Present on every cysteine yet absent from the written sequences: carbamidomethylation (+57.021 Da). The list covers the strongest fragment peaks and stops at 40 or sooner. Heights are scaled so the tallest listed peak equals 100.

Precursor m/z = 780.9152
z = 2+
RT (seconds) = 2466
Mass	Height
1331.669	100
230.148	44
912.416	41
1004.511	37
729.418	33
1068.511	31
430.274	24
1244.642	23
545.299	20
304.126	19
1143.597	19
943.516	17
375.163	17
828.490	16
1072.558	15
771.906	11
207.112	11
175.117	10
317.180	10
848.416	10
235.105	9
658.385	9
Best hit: TKSTAEDVAIELAGR
Reliability: high, 99%
Next best: -
Molecular formula: C65H113N19O25
Precursor error: +0.2 ppm
Explained intensity: 62%
Bond coverage: 10 of 14
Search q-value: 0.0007
Neutral mass: 1559.816 Da
Order taken from the database: T1-K2, E11-G14
Fragment assignments:
m/z 175.117: y1
m/z 545.299: y5
m/z 658.385: y6
m/z 729.418: y7
m/z 828.490: y8
m/z 943.516: y9
m/z 1072.558: y10
m/z 1143.597: y11
m/z 1244.642: y12
m/z 1331.669: y13
m/z 230.148: b2
m/z 317.180: b3
m/z 771.906: p-H2O++

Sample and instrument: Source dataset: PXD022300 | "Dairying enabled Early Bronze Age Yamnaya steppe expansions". Sample details: organism: Homo sapiens; material: dental calculus (ancient). The sample was digested using trypsin. Recorded on Q Exactive HF.